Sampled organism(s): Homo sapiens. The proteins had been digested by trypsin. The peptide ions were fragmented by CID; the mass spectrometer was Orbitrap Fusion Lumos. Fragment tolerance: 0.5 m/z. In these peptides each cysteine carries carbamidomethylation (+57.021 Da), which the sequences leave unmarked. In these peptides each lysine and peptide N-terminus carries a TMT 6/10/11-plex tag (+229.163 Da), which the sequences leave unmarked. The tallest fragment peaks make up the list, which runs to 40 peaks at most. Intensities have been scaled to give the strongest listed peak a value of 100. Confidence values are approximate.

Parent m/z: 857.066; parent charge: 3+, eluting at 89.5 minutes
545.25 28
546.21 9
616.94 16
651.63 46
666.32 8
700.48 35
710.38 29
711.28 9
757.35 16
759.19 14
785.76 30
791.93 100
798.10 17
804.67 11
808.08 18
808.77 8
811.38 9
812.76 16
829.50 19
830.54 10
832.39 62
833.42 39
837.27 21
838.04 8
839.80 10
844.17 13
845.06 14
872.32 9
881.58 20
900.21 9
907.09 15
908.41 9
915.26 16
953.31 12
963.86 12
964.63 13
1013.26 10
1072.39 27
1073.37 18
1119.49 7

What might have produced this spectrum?
IAQVS(ph)PGPRDS(ph)PAFPDSPWR - very strong

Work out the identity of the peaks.
832.39 -> y15-H3PO4++ or y14++ | 700.48 -> b11-H3PO4++ | 710.38 -> b5-H3PO4 | 545.25 -> y4 | 1072.39 -> y9 | 881.58 -> y15++ | 1073.37 -> y9 isotope | 798.10 -> b12++ | 616.94 -> b10-H3PO4++ | 757.35 -> y6 | 907.09 -> b14++ | 963.86 -> b16-H3PO4++ | 804.67 -> y13++ | 1013.26 -> b16++ | 711.28 -> b5-H3PO4 isotope | 546.21 -> y4 isotope | 666.32 -> b10++

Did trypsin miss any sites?
Missed sites: 1, after R9.